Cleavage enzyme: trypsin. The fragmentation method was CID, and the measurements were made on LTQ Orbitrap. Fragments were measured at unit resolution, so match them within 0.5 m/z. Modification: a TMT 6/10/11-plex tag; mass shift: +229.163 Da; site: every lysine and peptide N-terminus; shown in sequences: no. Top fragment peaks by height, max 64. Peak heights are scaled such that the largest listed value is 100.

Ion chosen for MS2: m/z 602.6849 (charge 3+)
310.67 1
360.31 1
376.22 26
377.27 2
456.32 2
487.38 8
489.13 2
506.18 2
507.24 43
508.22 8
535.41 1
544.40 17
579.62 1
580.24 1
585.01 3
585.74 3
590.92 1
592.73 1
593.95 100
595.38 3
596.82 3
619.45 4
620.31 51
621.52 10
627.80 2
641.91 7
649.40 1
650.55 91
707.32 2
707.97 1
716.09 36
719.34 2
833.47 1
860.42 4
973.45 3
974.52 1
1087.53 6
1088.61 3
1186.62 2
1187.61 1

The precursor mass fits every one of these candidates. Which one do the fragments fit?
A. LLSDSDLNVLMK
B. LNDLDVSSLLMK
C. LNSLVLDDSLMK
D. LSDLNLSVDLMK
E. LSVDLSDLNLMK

Answer A: LLSDSDLNVLMK. Totals of matched b and y ions: 12 for A, 5 for B, 7 for C, 5 for D and 5 for E.

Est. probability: 99%
Annotated peaks: b9++ = 593.95, b10++ = 650.55, y3 = 620.31, y2 = 507.24, b11++ = 716.09, y1 = 376.22, b8++ = 544.40, b7++ = 487.38, y2 13C = 508.22, b8 = 1087.53, b6 = 860.42, precursor-H2O+++ = 596.82, b9-H2O++ = 585.01, b7 = 973.45, b8 13C = 1088.61, y4 = 719.34, y1 13C = 377.27, b2 = 456.32, b9 = 1186.62, b7 13C = 974.52, b9 13C = 1187.61, y5 = 833.47